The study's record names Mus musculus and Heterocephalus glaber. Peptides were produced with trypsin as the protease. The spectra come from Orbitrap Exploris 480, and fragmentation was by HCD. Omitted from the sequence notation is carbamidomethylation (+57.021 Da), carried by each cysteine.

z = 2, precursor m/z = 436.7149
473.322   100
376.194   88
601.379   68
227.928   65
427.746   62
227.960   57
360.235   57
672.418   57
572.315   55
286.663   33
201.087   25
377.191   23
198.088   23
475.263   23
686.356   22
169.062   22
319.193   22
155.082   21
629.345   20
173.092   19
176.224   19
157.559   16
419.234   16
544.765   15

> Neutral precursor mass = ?
The m/z less the proton mass (1.00728), all multiplied by 2, is 871.415 Da.

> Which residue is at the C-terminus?
Arginine, symbol R.

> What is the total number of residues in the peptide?
The peptide has 9 residues.

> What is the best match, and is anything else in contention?
EGGGPVNSR
Match confidence: 99%

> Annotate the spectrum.
b2-H2O 169.062 | y5^2 286.663 | y3 376.194 | y4 475.263 | y5 572.315 | y6 629.345 | y7 686.356

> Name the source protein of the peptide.
WAS/WASL-interacting protein family member 3 isoform X1 (Wipf3, A0AAX6SPD0, Heterocephalus glaber), residues 82 to 90; the same sequence is also encoded elsewhere (other genes: 1).

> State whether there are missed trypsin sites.
No, none.

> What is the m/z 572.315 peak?
Peak m/z 572.315 -> y5: the last 5 residues (PVNSR), charge 1+.